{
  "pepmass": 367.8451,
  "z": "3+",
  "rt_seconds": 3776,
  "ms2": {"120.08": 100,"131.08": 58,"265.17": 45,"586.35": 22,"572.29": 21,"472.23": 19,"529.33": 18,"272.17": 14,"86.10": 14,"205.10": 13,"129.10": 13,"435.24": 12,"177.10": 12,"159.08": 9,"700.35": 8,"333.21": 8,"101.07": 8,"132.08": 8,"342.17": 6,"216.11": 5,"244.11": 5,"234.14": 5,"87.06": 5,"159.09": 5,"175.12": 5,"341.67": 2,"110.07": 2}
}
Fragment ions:
y1 175.12
y2 272.17
y3 435.24
y4 572.29
y5 700.35
y7^2+ 472.23
b2 159.08
y5-NH3^2+ 342.17
a2 131.08
Imm-Q 101.07
Imm-H 110.07
Imm-W 159.09
Rank 1: SAGWQHYPR
Confidence: 99%
Mods: none
Formula: C50H68N16O13
Calculated monoisotopic mass: 1100.5152 Da
Cleavages seen: 6 of 8
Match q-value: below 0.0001
Protein's organism: Pseudomonas putida
Stretches of unproven order: S1-A2, G3-W4

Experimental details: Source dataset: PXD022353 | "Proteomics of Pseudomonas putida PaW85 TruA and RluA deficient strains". Sample origin: Pseudomonas putida KT2440. Digestion was done with trypsin. The instrument was LTQ Orbitrap XL.